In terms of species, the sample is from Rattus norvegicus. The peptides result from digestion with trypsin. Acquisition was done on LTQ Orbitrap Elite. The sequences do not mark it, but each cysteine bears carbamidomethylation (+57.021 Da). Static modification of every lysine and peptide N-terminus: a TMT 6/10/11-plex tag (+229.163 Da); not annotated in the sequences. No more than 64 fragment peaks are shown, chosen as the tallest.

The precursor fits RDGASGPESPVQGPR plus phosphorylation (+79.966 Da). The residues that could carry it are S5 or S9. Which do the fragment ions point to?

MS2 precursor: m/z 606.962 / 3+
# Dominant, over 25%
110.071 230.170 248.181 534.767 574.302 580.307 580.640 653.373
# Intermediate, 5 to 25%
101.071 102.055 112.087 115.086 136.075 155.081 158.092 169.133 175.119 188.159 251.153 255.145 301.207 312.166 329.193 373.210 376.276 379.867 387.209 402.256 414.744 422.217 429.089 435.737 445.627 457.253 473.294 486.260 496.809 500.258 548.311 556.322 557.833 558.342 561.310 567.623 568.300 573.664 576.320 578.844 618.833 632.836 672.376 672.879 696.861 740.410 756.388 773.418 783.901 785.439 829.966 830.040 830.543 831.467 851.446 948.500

The answer is S9, corresponding to RDGASGPES[Phospho]PVQGPR. There is a fit between b_6++ at 387.209, b_8++ at 500.258 and b_6 at 773.418 and S9, and none between b_6++ at 387.209, b_8++ at 500.258 and b_6 at 773.418 and S5.

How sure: secure, 99%
Explained peaks: 101.071 -> immonium Q, 102.055 -> immonium E, 112.087 -> immonium R-NH3, 158.092 -> y_1-NH3, 175.119 -> y_1, 230.170 -> tag ion, 251.153 -> b_2++, 255.145 -> y_2-NH3, 312.166 -> y_3-NH3, 329.193 -> y_3, 387.209 -> b_6++, 435.737 -> b_7++, 457.253 -> y_4, 500.258 -> b_8++, 534.767 -> b_9-H3PO4++, 556.322 -> y_5, 574.302 -> precursor-H3PO4+++, 653.373 -> y_6, 696.861 -> b_12-H3PO4++, 756.388 -> b_6-NH3, 773.418 -> b_6, 851.446 -> y_8-H3PO4